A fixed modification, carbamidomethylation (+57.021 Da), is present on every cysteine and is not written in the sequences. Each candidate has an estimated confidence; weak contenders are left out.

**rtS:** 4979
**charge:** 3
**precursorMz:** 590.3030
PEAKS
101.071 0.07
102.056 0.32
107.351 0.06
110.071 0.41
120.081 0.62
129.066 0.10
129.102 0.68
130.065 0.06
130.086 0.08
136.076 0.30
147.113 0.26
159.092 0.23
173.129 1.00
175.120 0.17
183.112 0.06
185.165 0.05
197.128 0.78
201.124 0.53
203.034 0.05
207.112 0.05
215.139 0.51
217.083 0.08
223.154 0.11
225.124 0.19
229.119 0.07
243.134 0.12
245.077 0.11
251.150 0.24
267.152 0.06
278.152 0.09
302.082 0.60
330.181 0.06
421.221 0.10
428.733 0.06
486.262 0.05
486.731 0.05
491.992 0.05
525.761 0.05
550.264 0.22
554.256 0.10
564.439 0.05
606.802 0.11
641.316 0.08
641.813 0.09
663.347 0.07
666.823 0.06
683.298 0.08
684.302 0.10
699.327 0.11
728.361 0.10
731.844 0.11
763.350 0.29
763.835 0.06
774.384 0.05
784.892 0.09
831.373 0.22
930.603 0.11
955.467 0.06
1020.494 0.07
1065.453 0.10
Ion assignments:
a2	173.129
b2	201.124
immonium E	102.056
immonium Y	136.076
immonium W	159.092
y4	550.264
y1	175.120
y9^2+	606.802
y11^2+	728.361
y3	421.221
y12^2+	784.892
y5	663.347
y7	955.467
b2-18	183.112
y6-18	774.384
ID: SLLGWKEYELEVM[Oxidation]R
Match confidence: 99%
Monoisotopic mass: 1767.8866 Da; Share of listed intensity explained: 31%; Cleavages seen: 8 of 13; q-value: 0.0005; Neutral mass: 1767.887 Da

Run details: Organism(s): Arabidopsis thaliana. Sample details: strain: Columbia-0; genotype: wild type. Cleaved with trypsin. Setup: Q Exactive HF, HCD.